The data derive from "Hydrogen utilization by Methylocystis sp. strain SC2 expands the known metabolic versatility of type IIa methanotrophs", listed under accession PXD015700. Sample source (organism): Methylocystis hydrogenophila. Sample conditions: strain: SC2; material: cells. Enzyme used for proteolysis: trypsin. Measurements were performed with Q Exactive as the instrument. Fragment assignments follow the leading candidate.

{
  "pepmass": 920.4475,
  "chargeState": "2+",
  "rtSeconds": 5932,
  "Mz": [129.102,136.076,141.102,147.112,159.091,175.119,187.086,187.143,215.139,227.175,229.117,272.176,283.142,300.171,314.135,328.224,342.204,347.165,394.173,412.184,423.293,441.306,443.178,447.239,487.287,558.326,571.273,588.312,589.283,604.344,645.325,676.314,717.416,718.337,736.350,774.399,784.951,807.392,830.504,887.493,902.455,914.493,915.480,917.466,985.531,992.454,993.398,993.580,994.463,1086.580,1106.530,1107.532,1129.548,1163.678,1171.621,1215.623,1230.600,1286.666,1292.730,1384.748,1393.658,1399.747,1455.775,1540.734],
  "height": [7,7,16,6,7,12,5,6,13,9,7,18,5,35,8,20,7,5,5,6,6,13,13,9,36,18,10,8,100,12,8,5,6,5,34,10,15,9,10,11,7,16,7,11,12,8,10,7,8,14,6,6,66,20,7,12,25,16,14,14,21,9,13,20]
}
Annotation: 175.12 y1 +R, 347.17 y3 +GD, 917.47 y8, 1129.55 y10 +PD, 1230.60 y11 +T, 1393.66 y12 +Y, 1540.73 y13 +F, 300.17 b2 +LW, 447.24 b3 +F, 272.18 a2, 314.14 internal TPD, 412.18 internal FYT, 136.08 imm(Y), 159.09 imm(W)
First choice: LWFYTPDQLSLEGDR
Conf.: secure, 99%
Alternative assignments: nothing close
Cleavages seen: 7 of 14
Protein match: Glutathione synthetase (gshB, A0A3G8M283)
Residues whose order the peaks leave open: L1-W2, P6-D7, Q8-E12, G13-D14
Apparently also in the isolation window: TILLLAETAGDAIAPATAK (2+, m/z 920.52): 147.11 y1, 215.14 b2, 328.22 b3, 441.31 b4, 487.29 y5, 558.33 y6, 914.49 y10, 985.53 y11, 1086.58 y12, 1215.62 y13, 1286.67 y14, 1399.75 y15